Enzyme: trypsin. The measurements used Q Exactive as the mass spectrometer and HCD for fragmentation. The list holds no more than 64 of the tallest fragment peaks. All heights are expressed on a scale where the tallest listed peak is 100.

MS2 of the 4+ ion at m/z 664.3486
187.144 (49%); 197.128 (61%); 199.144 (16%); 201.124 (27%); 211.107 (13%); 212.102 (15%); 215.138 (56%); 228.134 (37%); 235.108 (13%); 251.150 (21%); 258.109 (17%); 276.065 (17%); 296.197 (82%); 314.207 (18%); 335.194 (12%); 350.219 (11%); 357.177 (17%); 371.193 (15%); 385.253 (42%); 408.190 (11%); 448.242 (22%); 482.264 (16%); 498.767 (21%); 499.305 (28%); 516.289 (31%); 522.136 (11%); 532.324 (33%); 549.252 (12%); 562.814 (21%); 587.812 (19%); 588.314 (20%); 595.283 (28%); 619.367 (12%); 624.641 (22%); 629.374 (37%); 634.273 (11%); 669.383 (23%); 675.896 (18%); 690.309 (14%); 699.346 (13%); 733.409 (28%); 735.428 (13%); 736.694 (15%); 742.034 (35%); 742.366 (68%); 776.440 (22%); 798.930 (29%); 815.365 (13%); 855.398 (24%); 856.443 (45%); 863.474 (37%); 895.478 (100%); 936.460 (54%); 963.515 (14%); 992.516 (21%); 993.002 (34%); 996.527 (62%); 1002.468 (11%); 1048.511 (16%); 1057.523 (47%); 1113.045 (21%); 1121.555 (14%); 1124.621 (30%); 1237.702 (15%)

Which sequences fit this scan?
LTVVQELC(+57.02)DMDLLKTPEHFPIR
Posterior probability: 99%
Alternatives: nothing close

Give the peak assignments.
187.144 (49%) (a2); 197.128 (61%) (b2-H2O); 199.144 (16%) (int VV); 201.124 (27%) (int TV); 211.107 (13%) (n/a); 212.102 (15%) (n/a); 215.138 (56%) (b2); 228.134 (37%) (int VQ); 235.108 (13%) (n/a); 251.150 (21%) (n/a); 258.109 (17%) (int QE); 276.065 (17%) (int C(+57.02)D); 296.197 (82%) (b3-H2O); 314.207 (18%) (b3); 335.194 (12%) (y5++); 350.219 (11%) (n/a); 357.177 (17%) (int VQE); 371.193 (15%) (int QEL); 385.253 (42%) (y3); 408.190 (11%) (n/a); 448.242 (22%) (y7++); 482.264 (16%) (n/a); 498.767 (21%) (y8++); 499.305 (28%) (n/a); 516.289 (31%) (n/a); 522.136 (11%) (n/a); 532.324 (33%) (y4); 549.252 (12%) (n/a); 562.814 (21%) (y9++); 587.812 (19%) (n/a); 588.314 (20%) (n/a); 595.283 (28%) (n/a); 619.367 (12%) (n/a); 624.641 (22%) (y15+++); 629.374 (37%) (n/a); 634.273 (11%) (n/a); 669.383 (23%) (y5); 675.896 (18%) (y11++); 690.309 (14%) (n/a); 699.346 (13%) (n/a); 733.409 (28%) (y12++); 735.428 (13%) (n/a); 736.694 (15%) (n/a); 742.034 (35%) (n/a); 742.366 (68%) (n/a); 776.440 (22%) (n/a); 798.930 (29%) (y13++); 815.365 (13%) (n/a); 855.398 (24%) (n/a); 856.443 (45%) (y14++); 863.474 (37%) (n/a); 895.478 (100%) (y7); 936.460 (54%) (y15++); 963.515 (14%) (n/a); 992.516 (21%) (n/a); 993.002 (34%) (y16++); 996.527 (62%) (y8); 1002.468 (11%) (n/a); 1048.511 (16%) (y17-H2O++); 1057.523 (47%) (y17++); 1113.045 (21%) (y18-NH3++); 1121.555 (14%) (y18++); 1124.621 (30%) (y9); 1237.702 (15%) (y10)

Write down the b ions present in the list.
b2 and b3.